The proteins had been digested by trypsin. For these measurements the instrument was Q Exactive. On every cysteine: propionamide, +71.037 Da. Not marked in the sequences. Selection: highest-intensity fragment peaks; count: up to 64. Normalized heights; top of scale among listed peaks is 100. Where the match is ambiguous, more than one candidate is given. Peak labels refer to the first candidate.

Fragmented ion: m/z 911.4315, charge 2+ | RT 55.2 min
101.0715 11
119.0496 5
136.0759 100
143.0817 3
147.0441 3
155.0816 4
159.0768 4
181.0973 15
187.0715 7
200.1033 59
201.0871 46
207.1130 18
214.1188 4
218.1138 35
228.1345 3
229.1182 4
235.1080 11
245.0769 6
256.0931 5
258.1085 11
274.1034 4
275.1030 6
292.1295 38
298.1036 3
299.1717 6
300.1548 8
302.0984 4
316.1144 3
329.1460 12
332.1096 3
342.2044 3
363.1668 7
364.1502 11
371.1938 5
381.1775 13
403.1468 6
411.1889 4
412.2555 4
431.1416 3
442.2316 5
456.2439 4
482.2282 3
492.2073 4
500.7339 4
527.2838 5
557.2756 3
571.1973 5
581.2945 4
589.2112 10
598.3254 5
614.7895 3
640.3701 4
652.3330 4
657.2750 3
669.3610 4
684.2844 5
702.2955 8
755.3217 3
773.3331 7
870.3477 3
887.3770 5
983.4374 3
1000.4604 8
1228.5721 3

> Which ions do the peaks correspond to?
| m/z | ion |
|---|---|
| 218.11 | y2 +QA |
| 381.18 | y3 +Y |
| 159.08 | b2 +AS |
| 274.10 | b3 +D |
| 403.15 | b4 +E |
| 589.21 | b6 +GE |
| 702.30 | b7 +L |
| 773.33 | b8 +A |
| 887.38 | b9 +N |
| 1000.46 | b10 +L |
| 1228.57 | b12 +LD |
| 200.10 | y2-H2O |
| 201.09 | y2-NH3 |
| 363.17 | y3-H2O |
| 364.15 | y3-NH3 |
| 256.09 | b3-H2O |
| 571.20 | b6-H2O |
| 684.28 | b7-H2O |
| 755.32 | b8-H2O |
| 870.35 | b9-NH3 |
| 983.44 | b10-NH3 |
| 143.08 | int AA |
| 187.07 | int EG |
| 207.11 | int AY-CO |
| 214.12 | int AAA |
| 228.13 | int NL |
| 229.12 | int LD |
| 235.11 | int AY |
| 245.08 | int DE |
| 258.11 | int DAA |
| 292.13 | int YQ |
| 298.10 | int EGE-H2O |
| 299.17 | int LAN |
| 300.15 | int GEL |
| 302.10 | int DEG |
| 316.11 | int EGE |
| 329.15 | int DAAA |
| 332.11 | int SDE |
| 342.20 | int LLD |
| 371.19 | int GELA |
| 412.26 | int LANL |
| 431.14 | int DEGE |
| 456.24 | int NLLD |
| 101.07 | Imm-Q |
| 136.08 | Imm-Y |

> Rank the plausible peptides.
ASDEGELANLLDAAAYQA [confident]

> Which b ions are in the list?
b2, b3, b4, b6, b7, b8, b9, b10 and b12.

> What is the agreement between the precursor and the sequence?
The calculated value is m/z 911.4287, and the resulting error is +3.1 ppm.

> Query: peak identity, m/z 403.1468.
The ion b4 accounts for m/z 403.1468: the first 4 residues (ASDE), charge 1+.

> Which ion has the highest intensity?
What appears at m/z 136.0759 is Imm-Y, namely the immonium ion of tyrosine.